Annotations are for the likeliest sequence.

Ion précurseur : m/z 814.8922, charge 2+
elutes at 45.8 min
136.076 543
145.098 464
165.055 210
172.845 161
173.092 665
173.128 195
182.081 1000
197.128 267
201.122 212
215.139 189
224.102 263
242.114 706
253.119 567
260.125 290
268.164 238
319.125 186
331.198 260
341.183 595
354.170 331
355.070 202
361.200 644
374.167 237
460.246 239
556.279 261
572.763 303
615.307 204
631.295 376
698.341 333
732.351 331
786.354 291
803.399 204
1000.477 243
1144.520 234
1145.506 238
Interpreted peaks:
182.081	y1+ +Y
253.119	y2+ +A
354.170	y3+ +T
260.125	b3+ +AST
460.246	b5+ +VT
732.351	b8+ +SNA
803.399	b9+ +A
242.114	b3-H2O+
341.183	b4-H2O+
786.354	b9-NH3+
1144.520	b14-H2O+
1145.506	b14-NH3+
145.098	int TA-CO
173.092	int TA
173.128	int TV-CO
197.128	int LT-H2O
201.122	int TV
215.139	int LT
374.167	int TSNA
136.076	Y immonium
What it could be:
- ASTVTSNAASGGSALTAY	probable
Mods: none | Theoretical neutral mass: 1627.7689 Da | Explained intensity: 67% | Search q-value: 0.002 | Source protein: SspA (sspA, C5H8J4) | Protein positions: 44-61 | Organism: Aspergillus oryzae | Precursor neutral mass: 1627.770 Da | Order not shown by the fragments: A1-T3, V4-T5, S6-A8, S10-L15

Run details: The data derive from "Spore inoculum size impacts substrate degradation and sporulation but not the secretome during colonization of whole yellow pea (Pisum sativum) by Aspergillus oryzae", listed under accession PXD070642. The study covers Lathyrus oleraceus and Aspergillus oryzae RIB40. The sample: material: aqueous extract of colonized pea; time: 7 days; medium: whole yellow pea (solid-state fermentation). The proteins were cleaved with trypsin. MS used: Orbitrap Exploris 480.